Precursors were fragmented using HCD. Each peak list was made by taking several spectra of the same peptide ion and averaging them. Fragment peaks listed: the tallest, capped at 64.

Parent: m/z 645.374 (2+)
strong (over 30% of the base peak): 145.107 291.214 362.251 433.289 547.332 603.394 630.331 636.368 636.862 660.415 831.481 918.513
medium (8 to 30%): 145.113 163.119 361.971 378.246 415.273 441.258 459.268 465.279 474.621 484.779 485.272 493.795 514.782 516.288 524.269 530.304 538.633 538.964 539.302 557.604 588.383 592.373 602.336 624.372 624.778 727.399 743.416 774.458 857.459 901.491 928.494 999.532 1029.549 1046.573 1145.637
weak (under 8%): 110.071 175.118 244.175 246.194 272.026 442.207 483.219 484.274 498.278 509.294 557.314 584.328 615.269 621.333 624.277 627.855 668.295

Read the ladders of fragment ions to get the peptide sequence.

Neutral precursor mass: 1288.733 Da, from m/z 645.374 at charge 2+.

The y series goes from the C-terminus, and its starting value is water plus a proton (19.018):
y1 291.214: +272.196 = K(+144.10)
y2 362.251: +71.037 = A
y3 433.289: +71.038 = A
y4 547.332: +114.043 = N
y5 660.415: +113.083 = L/I
y6 774.458: +114.043 = N
y7 831.481: +57.023 = G
y8 918.513: +87.032 = S
y9 1046.573: +128.060 = Q
Taking the last y ion from MH+ leaves 243.17 = V with the terminal +144.10

b-ion ladder, read starting at the N-terminus, from a single proton (1.007):
b1 244.175: +243.168 = V with the terminal +144.10
b3 459.268: +215.093 = perhaps N + T, or Q + S (order unknown)
b4 516.288: +57.020 = G
b5 630.331: +114.043 = N
b6 743.416: +113.085 = L/I
b7 857.459: +114.043 = N
b8 928.494: +71.035 = A
b9 999.532: +71.038 = A
What remains between the final b ion and the whole peptide (MH+, less water)? 272.20 = K(+144.10)

The spectrum matches (itraq4)-VQSGNINAAK(itraq4), whose calculated mass is 1288.734 Da. The ladders do not distinguish L from I.

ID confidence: very strong
Fragment annotation:
145.11	whole tag
244.18	b1
291.21	y1
362.25	y2
415.27	y3-H2O
433.29	y3
441.26	b3-H2O
459.27	b3
498.28	b4-H2O
514.78	y9-H2O^2+
516.29	b4
530.30	y4-NH3
547.33	y4
602.34	a5
630.33	b5
636.37	p-H2O^2+
636.86	p-NH3^2+
660.42	y5
743.42	b6
774.46	y6
831.48	y7
857.46	b7
901.49	y8-NH3
918.51	y8
928.49	b8
999.53	b9
1029.55	y9-NH3
1046.57	y9